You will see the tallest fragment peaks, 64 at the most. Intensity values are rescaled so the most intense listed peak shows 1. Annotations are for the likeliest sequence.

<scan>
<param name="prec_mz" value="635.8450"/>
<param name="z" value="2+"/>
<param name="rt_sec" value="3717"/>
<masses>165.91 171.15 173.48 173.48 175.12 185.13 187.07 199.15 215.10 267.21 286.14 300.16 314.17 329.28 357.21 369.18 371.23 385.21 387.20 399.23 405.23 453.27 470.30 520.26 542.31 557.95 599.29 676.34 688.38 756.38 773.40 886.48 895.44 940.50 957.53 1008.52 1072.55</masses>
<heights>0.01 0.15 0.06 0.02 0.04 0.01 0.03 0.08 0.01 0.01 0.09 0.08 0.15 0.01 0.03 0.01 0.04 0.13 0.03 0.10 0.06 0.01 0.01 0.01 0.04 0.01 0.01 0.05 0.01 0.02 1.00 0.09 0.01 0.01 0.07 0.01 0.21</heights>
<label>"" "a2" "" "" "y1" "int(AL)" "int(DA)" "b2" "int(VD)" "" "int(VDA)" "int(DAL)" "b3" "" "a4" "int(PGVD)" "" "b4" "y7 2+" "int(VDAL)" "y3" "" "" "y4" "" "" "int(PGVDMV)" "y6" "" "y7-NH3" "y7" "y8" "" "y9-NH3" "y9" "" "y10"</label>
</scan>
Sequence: VVDALPGVDMVR
Certainty: firm
Elemental formula: C55H95N15O17S | Matched intensity: 90% | Bonds covered: 8 of 11 | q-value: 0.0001 | From protein: Glutamate-1-semialdehyde 2,1-aminomutase (hemL, Q725I1) | Precursor neutral mass: 1269.675 Da

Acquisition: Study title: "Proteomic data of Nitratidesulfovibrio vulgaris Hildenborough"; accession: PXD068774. The sample was sourced from Nitratidesulfovibrio vulgaris str. Hildenborough. The sample: strain: Hildenborough DSM 644; material: whole cell pellet; treatment: no sulfamethoxazole; dose: 0 µM; medium: hydrogen, acetate, sulfate; time: day 31, late stationary phase; extract: tryptic digest of crude extract. The proteins had been digested by trypsin. Which instrument and fragmentation? Orbitrap Fusion and HCD.